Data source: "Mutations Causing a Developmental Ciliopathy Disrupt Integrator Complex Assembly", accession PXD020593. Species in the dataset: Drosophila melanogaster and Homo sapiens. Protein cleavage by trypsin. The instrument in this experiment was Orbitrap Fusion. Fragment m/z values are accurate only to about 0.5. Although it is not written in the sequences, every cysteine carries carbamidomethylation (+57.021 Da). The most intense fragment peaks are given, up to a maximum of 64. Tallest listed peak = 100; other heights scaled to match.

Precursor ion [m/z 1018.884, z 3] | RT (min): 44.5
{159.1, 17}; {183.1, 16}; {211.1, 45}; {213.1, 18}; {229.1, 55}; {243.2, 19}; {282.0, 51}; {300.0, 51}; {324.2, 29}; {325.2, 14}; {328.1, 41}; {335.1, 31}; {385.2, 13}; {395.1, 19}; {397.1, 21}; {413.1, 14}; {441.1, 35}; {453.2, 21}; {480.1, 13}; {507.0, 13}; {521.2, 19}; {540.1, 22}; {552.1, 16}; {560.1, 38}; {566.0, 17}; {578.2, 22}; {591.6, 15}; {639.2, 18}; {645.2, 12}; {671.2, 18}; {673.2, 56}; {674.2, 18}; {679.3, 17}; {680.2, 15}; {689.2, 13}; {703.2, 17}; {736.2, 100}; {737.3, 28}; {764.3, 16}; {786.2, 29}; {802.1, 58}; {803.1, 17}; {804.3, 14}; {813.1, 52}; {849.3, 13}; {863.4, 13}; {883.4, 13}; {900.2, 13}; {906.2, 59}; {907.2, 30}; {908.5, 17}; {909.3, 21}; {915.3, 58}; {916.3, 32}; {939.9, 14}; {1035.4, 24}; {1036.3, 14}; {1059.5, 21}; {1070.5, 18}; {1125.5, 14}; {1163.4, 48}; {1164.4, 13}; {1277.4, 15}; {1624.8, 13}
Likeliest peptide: IEPLWYLPIIPMVLVNGAEGIGTGWSTK
Posterior probability: 99%
Theoretical neutral mass: 3053.6300 Da; Explained intensity: 46%; Bonds covered: 17 of 27; Measured neutral mass: 3053.630 Da
Ion assignments: 736.2 [y7], 906.2 [y9], 802.1 [b6], 915.3 [b7], 1163.4 [y12], 560.1 [y5-H2O], 916.3 [b7 13C], 335.1 [y3], 907.2 [y9 13C], 737.3 [y7 13C], 1035.4 [y10], 578.2 [y5], 453.2 [b4], 909.3 [y18^2], 521.2 [y4], 639.2 [b5], 1070.5 [y21^2], 803.1 [b6 13C], 679.3 [y6], 159.1 [imm(W)], 1277.4 [y13], 1125.5 [b9], 1036.3 [y10 13C], 849.3 [y8], 689.2 [y14^2], 1164.4 [y12 13C]